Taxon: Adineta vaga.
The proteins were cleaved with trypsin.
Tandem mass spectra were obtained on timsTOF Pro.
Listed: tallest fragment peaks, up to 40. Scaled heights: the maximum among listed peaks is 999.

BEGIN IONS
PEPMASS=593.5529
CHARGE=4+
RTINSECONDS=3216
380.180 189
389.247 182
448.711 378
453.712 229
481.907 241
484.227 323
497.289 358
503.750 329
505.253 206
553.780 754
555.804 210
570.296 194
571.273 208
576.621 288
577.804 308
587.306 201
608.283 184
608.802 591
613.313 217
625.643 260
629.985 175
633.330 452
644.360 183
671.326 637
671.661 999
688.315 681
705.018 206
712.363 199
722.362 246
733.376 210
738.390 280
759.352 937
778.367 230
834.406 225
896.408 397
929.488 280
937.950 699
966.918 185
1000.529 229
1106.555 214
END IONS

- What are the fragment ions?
  y7²⁺	380.180
y8²⁺	448.711
y4	484.227
b4	497.289
y18⁴⁺	503.750
y9²⁺	505.253
y10²⁺	553.780
y16³⁺	576.621
y11-H2O²⁺	608.802
y17³⁺	625.643
b17³⁺	629.985
b11²⁺	633.330
b5	644.360
y18³⁺	671.326
y18³⁺ iso1	671.661
y6	688.315
b13²⁺	738.390
y7	759.352
y8	896.408
b8	929.488
y17²⁺	937.950
b9	1000.529
y10	1106.555

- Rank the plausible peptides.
  FLVHFIGDAHQPLHAGFHGDR, 99%